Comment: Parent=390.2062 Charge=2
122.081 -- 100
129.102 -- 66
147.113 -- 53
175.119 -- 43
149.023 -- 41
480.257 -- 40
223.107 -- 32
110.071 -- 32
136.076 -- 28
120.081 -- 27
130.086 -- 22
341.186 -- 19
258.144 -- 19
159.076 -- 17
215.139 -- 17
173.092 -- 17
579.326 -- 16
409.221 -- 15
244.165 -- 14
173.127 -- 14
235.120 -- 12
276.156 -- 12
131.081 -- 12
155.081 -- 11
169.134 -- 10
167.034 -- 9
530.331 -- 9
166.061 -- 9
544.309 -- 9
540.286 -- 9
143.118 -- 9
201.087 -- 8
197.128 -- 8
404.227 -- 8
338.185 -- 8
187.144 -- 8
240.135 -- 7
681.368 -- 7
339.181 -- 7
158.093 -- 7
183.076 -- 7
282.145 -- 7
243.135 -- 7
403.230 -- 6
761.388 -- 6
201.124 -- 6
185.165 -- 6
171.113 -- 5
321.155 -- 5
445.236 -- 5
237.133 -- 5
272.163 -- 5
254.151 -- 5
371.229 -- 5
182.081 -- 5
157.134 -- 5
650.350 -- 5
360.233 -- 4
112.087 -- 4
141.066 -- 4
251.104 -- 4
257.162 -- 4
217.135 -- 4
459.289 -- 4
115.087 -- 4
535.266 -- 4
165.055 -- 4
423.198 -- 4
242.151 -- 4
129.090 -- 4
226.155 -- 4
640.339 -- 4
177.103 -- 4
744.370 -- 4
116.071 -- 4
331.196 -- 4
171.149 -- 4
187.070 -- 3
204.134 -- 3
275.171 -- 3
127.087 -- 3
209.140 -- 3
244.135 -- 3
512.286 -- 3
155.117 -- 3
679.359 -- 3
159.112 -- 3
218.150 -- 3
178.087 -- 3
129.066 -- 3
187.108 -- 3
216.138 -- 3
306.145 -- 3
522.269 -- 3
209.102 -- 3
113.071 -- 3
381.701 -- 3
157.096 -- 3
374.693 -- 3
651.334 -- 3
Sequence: EAVAAYR (98%)
Molecular formula: C34H54N10O11
Intensity explained: 20%
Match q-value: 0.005
Explained peaks:
y1: 175.119
y2: 338.185
y3: 409.221
y4: 480.257
y5: 579.326
b2: 201.087
y1-17: 158.093
y2-17: 321.155
b2-18: 183.076
b3-18: 282.145
a2: 173.092
a3: 272.163
immonium R-17: 112.087
immonium Y: 136.076

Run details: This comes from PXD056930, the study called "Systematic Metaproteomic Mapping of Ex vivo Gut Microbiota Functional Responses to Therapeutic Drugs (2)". The enzyme used for digestion was trypsin. MS/MS on Orbitrap Exploris 480, fragmentation by HCD.